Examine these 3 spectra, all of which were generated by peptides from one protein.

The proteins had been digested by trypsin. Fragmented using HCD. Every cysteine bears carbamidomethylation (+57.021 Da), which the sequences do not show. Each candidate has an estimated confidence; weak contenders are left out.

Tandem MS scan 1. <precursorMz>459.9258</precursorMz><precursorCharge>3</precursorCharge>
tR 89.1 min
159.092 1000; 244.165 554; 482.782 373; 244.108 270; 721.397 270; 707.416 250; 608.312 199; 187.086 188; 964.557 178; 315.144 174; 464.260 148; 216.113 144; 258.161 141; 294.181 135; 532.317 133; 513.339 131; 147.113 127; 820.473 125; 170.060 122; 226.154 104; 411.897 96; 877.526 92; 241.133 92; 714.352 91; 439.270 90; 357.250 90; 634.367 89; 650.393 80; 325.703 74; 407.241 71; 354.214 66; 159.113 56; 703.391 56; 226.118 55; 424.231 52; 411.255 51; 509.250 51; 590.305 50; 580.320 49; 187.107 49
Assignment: AGWVSGLGHGVLPK
Assignment confidence: 0.99
Identified fragments:
159.092 1000 W immonium; 244.165 554 y2; 482.782 373 y10^2; 244.108 270 int(GW); 721.397 270 n/a; 707.416 250 y7; 608.312 199 n/a; 187.086 188 n/a; 964.557 178 y10; 315.144 174 b3; 464.260 148 n/a; 216.113 144 int(GW-CO); 258.161 141 n/a; 294.181 135 n/a; 532.317 133 y11^2; 513.339 131 y5; 147.113 127 y1; 820.473 125 n/a; 170.060 122 n/a; 226.154 104 y2-H2O; 411.897 96 n/a; 877.526 92 y9; 241.133 92 n/a; 714.352 91 n/a; 439.270 90 y9^2; 357.250 90 y3; 634.367 89 n/a; 650.393 80 y6; 325.703 74 y6^2; 407.241 71 int(HGVL); 354.214 66 y7^2; 159.113 56 int(VS-CO); 703.391 56 n/a; 226.118 55 n/a; 424.231 52 n/a; 411.255 51 n/a; 509.250 51 n/a; 590.305 50 n/a; 580.320 49 n/a; 187.107 49 int(VS)

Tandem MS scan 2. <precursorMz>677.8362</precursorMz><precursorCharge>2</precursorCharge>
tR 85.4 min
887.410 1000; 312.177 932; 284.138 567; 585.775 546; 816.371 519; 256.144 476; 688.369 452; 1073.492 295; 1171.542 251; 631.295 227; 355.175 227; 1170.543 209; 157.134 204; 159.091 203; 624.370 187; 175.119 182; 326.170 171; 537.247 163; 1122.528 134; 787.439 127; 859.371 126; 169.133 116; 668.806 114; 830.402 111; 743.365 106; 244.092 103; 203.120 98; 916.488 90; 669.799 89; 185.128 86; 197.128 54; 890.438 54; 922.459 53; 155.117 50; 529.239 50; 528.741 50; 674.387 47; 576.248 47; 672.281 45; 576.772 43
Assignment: ALPWAGQGFDHR
Assignment confidence: 0.99
Identified fragments:
887.410 1000 y8; 312.177 932 y2; 284.138 567 int(PW); 585.775 546 y10^2; 816.371 519 y7; 256.144 476 int(PW-CO); 688.369 452 n/a; 1073.492 295 y9; 1171.542 251 y10 13C; 631.295 227 y5; 355.175 227 int(PWA); 1170.543 209 y10; 157.134 204 a2; 159.091 203 W immonium; 624.370 187 n/a; 175.119 182 y1; 326.170 171 n/a; 537.247 163 y9^2; 1122.528 134 n/a; 787.439 127 n/a; 859.371 126 n/a; 169.133 116 n/a; 668.806 114 n/a; 830.402 111 n/a; 743.365 106 n/a; 244.092 103 n/a; 203.120 98 n/a; 916.488 90 n/a; 669.799 89 n/a; 185.128 86 b2; 197.128 54 n/a; 890.438 54 n/a; 922.459 53 n/a; 155.117 50 n/a; 529.239 50 n/a; 528.741 50 n/a; 674.387 47 n/a; 576.248 47 n/a; 672.281 45 n/a; 576.772 43 y10-H2O^2

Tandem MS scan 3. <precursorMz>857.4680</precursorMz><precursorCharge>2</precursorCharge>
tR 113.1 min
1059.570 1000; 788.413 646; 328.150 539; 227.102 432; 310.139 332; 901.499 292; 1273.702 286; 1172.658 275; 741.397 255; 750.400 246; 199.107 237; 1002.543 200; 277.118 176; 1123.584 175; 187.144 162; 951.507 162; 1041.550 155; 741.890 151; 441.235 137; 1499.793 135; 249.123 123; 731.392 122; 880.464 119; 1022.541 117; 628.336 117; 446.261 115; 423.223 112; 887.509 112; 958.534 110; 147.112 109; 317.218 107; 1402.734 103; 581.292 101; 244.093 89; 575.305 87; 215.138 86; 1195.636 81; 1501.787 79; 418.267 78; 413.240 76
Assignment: LTPETIGTLGGVEEAVK
Assignment confidence: 0.99
Identified fragments:
1059.570 1000 y11; 788.413 646 y8; 328.150 539 int(TPE); 227.102 432 int(PE); 310.139 332 int(TPE-H2O); 901.499 292 y9; 1273.702 286 y13; 1172.658 275 y12; 741.397 255 y15-H2O^2; 750.400 246 y15^2; 199.107 237 int(TP); 1002.543 200 y10; 277.118 176 n/a; 1123.584 175 n/a; 187.144 162 a2; 951.507 162 n/a; 1041.550 155 y11-H2O; 741.890 151 y15-NH3^2; 441.235 137 b4; 1499.793 135 y15; 249.123 123 n/a; 731.392 122 y7; 880.464 119 n/a; 1022.541 117 b11-H2O; 628.336 117 n/a; 446.261 115 y4; 423.223 112 b4-H2O; 887.509 112 n/a; 958.534 110 n/a; 147.112 109 y1; 317.218 107 y3; 1402.734 103 y14; 581.292 101 n/a; 244.093 89 n/a; 575.305 87 y5; 215.138 86 b2; 1195.636 81 n/a; 1501.787 79 n/a; 418.267 78 n/a; 413.240 76 a4

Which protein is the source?
Uroporphyrinogen decarboxylase (B9G79_02225, A0A1Z3N4R5, Bdellovibrio bacteriovorus).

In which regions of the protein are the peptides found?
LTPETIGTLGGVEEAVK (97-113), ALPWAGQGFDHR (246-257), AGWVSGLGHGVLPK (308-321).

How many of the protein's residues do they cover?
Coverage by residue: 43 of 339 (13%).